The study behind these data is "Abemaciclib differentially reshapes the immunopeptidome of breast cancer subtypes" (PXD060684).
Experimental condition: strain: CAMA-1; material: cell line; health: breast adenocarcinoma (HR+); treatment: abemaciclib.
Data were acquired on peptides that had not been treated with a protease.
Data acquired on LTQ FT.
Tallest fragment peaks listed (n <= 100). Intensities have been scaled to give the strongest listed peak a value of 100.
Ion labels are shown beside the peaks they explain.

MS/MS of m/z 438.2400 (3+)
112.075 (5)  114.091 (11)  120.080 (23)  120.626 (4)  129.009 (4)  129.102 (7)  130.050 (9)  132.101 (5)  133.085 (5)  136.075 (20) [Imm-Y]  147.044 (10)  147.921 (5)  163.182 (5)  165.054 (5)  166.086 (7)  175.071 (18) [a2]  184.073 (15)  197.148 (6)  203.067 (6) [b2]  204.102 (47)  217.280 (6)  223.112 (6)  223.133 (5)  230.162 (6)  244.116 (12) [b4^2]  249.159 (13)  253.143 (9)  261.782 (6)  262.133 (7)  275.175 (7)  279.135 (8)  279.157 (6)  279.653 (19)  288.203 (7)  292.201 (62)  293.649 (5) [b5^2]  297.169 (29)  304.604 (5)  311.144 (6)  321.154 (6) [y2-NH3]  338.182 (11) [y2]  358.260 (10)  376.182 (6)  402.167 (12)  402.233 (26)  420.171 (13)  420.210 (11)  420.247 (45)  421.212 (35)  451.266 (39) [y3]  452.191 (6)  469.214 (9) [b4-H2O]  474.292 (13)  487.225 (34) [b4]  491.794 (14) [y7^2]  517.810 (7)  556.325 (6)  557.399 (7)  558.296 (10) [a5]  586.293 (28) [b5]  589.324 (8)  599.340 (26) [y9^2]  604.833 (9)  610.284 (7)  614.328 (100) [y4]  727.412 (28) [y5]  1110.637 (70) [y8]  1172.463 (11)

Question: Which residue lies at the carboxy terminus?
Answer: Tyrosine, i.e. Y.

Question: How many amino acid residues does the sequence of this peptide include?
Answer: 10 amino acid residues.

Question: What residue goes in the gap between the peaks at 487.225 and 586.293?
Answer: With a residue mass of 99.068, valine (V) matches the gap of 99.068.

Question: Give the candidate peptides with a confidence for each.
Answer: DSQRVLYIRY, probability 99%

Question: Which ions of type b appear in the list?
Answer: b2, b4 and b5.

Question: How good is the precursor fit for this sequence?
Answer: Expected m/z 438.2385; deviation +3.5 ppm.